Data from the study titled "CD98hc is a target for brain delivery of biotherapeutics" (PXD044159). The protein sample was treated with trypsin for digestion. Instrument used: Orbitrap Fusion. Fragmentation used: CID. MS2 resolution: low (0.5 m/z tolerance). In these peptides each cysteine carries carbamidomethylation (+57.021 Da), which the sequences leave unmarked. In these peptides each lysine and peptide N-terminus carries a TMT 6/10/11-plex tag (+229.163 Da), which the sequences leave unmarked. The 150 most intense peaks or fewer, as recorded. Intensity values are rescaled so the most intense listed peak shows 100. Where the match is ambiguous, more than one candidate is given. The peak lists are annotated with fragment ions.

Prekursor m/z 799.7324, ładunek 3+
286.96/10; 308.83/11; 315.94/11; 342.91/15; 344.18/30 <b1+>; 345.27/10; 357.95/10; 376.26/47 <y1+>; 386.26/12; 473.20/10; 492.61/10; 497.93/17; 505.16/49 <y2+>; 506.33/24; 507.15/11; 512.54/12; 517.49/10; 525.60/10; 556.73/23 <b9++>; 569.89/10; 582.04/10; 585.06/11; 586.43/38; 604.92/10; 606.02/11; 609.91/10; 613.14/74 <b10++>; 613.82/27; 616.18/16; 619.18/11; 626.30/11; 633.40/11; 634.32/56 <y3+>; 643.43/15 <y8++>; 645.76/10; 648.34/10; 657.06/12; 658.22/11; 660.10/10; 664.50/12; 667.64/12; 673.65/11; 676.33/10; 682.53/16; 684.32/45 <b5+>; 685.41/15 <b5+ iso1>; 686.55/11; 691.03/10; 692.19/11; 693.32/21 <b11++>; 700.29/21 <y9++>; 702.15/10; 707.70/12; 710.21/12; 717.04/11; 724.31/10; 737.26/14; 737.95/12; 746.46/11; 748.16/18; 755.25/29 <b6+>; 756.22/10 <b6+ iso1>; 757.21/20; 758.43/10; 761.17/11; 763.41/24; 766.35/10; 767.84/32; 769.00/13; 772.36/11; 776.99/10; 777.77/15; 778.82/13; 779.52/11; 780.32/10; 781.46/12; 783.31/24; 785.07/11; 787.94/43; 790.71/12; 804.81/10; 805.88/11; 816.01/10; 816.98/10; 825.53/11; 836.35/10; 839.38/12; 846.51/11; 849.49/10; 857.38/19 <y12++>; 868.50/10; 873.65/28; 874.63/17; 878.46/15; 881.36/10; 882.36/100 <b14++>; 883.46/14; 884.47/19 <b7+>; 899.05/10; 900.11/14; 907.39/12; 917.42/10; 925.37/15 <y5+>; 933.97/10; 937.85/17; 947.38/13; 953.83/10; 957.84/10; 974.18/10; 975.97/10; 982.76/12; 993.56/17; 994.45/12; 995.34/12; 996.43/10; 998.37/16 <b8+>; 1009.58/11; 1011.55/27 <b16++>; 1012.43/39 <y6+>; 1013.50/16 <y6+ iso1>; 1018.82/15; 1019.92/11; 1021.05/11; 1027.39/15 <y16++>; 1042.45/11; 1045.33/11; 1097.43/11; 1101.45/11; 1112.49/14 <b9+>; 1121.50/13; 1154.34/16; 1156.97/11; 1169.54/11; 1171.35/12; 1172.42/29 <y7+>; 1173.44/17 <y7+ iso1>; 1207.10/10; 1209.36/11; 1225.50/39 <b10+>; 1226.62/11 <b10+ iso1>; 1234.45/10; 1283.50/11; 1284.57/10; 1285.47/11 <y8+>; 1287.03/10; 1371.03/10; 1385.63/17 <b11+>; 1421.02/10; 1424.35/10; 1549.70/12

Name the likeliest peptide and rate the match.
NPGSVAENNLCSQYEEK
Match confidence: 99%

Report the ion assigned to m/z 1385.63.
Ion: b11+. m/z: 1385.63. Corresponds to the first 11 residues (NPGSVAENNLC), charge 1+.

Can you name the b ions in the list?
b1, b5, b6, b7, b8, b9, b10, b11, b14 and b16.

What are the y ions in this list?
y1, y2, y3, y5, y6, y7, y8, y9, y12 and y16.

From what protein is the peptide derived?
Interferon-induced GTP-binding protein Mx1 (MX1, P20591), residues 32 to 48.